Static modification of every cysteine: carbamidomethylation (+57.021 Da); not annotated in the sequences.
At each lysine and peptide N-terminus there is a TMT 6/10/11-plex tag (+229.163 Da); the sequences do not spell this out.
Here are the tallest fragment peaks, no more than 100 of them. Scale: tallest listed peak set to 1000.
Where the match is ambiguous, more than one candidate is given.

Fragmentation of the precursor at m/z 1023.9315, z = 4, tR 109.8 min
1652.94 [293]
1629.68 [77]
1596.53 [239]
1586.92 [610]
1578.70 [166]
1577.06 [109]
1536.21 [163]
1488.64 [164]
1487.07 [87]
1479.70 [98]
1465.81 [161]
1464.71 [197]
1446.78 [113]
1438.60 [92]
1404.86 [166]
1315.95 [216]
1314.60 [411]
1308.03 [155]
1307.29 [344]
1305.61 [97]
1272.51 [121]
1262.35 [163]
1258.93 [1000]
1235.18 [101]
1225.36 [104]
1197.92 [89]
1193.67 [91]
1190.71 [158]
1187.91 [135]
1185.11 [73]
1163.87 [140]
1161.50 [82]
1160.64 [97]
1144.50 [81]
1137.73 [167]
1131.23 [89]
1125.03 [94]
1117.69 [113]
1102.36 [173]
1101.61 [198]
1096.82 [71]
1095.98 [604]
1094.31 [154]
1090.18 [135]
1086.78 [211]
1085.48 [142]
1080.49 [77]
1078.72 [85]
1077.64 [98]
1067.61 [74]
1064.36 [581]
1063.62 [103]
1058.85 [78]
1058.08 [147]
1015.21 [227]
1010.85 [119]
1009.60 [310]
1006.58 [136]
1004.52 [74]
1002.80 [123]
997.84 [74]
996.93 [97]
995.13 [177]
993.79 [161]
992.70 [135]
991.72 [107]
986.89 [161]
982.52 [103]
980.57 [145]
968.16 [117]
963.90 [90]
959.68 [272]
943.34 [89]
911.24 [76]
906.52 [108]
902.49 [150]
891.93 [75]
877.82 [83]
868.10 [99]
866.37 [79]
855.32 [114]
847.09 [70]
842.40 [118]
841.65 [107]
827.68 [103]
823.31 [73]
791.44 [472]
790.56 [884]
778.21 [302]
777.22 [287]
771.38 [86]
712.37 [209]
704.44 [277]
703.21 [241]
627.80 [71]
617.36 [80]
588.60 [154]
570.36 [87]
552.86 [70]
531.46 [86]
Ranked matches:
- TVAQQHDEDGIEEEDDDDDEIDDDDTISDWNLR at M+1 (very likely)
Modified residues: only the fixed ones
Matched intensity: 20%
Cleavages seen: 9 of 32
Peak annotations:
712.37: b11(2+)
777.22: b12(2+)
790.56: y6
791.44: y6 M+1
841.65: b13(2+)
1004.52: y8
1009.60: b7
1101.61: y9-H2O
1193.67: b19(2+)
1314.60: b21(2+)
1464.71: y12
1465.81: y12 M+1
1487.07: b24(2+)

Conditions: The analysed material came from Homo sapiens. The sample was digested using trypsin. Run on Orbitrap Fusion Lumos, fragmented with CID. Fragments were measured at unit resolution, so match them within 0.5 m/z.